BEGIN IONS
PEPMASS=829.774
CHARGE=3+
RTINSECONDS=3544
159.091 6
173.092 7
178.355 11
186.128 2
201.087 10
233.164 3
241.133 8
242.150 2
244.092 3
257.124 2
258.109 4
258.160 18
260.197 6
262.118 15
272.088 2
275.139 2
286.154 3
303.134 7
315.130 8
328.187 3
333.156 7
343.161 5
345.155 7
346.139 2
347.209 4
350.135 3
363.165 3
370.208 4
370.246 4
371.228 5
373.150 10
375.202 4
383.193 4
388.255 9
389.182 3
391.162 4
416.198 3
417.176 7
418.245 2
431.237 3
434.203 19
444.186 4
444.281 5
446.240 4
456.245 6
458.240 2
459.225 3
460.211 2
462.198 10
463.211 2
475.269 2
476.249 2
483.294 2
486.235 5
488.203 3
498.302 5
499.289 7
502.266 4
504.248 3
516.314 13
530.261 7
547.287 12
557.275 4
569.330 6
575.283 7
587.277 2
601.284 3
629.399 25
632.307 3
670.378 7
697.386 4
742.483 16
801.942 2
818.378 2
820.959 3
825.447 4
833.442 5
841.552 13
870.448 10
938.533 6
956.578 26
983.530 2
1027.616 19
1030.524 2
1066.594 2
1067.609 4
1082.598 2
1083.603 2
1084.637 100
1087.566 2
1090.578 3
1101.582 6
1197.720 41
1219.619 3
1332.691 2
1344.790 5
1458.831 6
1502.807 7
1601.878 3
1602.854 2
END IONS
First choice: WVADSDVIVGLLEEKYPEPSLK - strong, 90%
PTMs: none | Elemental formula: C115H179N25O36 | Share of listed intensity explained: 10% | Bond coverage: 10 of 21 | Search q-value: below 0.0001 | Observed mass: 2486.300 Da
Peak annotations:
| m/z | ion |
|---|---|
| 159.091 | W immonium |
| 258.160 | a2 |
| 260.197 | y2 |
| 286.154 | b2 |
| 444.281 | y4 |
| 670.378 | y6 |
| 833.442 | y7 |
| 1090.578 | y9 |
| 1101.582 | y20²⁺ |
| 1219.619 | y10 |
| 1332.691 | y11 |
| 1502.807 | y13 |
| 1601.878 | y14 |
Likely also present: AEGGFLGADVILQQLK [z=2] - b2 201.087, b3 258.109, b4 315.130, y3 388.255, b5 462.198, y4 516.314, b6 575.283, y5 629.399, b7 632.307, y6 742.483, y7 841.552, y8 956.578, y9 1027.616, b11 1030.524, y10 1084.637, y11 1197.720, y12 1344.790, y14 1458.831

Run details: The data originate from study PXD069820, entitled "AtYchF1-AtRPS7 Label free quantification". The sample analysed here came from Arabidopsis thaliana. Experimental condition: material: whole seedlings; time: 11 days old. enzyme=trypsin. Fragmentation: HCD; instrument: Orbitrap Fusion Lumos.